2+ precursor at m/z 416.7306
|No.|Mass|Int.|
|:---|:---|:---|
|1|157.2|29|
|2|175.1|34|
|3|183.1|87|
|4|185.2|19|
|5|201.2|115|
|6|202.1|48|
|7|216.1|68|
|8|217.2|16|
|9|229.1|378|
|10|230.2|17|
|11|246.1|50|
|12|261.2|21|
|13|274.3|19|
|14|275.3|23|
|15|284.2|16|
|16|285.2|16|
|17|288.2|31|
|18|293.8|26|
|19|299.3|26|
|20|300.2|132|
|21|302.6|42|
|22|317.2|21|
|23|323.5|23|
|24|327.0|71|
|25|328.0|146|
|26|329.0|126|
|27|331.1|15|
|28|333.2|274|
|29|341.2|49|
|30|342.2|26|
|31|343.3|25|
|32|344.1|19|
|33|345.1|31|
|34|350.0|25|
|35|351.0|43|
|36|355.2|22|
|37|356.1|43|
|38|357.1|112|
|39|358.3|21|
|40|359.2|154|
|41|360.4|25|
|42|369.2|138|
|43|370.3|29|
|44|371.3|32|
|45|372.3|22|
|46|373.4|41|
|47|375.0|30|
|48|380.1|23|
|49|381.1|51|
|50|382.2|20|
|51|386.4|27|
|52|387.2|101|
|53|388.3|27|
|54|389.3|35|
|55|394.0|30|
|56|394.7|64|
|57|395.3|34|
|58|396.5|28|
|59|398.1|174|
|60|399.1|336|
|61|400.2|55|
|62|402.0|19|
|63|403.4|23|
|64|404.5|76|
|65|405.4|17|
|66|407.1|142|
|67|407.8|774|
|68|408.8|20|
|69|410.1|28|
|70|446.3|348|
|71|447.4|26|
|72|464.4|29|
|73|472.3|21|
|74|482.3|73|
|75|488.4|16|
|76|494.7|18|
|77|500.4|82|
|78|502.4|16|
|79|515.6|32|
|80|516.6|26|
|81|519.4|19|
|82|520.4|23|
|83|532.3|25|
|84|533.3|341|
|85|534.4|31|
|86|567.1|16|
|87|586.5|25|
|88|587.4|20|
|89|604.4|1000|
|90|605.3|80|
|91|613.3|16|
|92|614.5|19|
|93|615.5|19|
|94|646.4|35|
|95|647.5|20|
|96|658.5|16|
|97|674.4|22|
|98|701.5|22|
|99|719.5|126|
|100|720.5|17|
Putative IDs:
1. LDASLSAR, 99%
PTMs: none; Chemical formula: C34H61N11O13; Monoisotopic mass: 831.4450 Da; Error: +1.9 ppm; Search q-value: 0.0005; Stretches of unproven order: none
Matched peaks:
| m/z | ion |
|---|---|
| 157.2 | y1-H2O |
| 175.1 | y1 |
| 201.2 | a2 |
| 229.1 | b2 |
| 246.1 | y2 |
| 300.2 | b3 |
| 333.2 | y3 |
| 359.2 | a4 |
| 369.2 | b4-H2O |
| 370.3 | b4-H2O isotope |
| 387.2 | b4 |
| 388.3 | b4 isotope |
| 407.8 | p-H2O++ |
| 446.3 | y4 |
| 447.4 | y4 isotope |
| 482.3 | b5-H2O |
| 500.4 | b5 |
| 533.3 | y5 |
| 534.4 | y5 isotope |
| 604.4 | y6 |
| 605.3 | y6 isotope |
| 719.5 | y7 |
| 720.5 | y7 isotope |

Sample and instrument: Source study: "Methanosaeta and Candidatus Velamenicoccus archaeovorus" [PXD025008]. Digestion enzyme: trypsin. MS instrument: LTQ Orbitrap Velos | fragmentation: CID. Fragment m/z values are accurate only to about 0.5.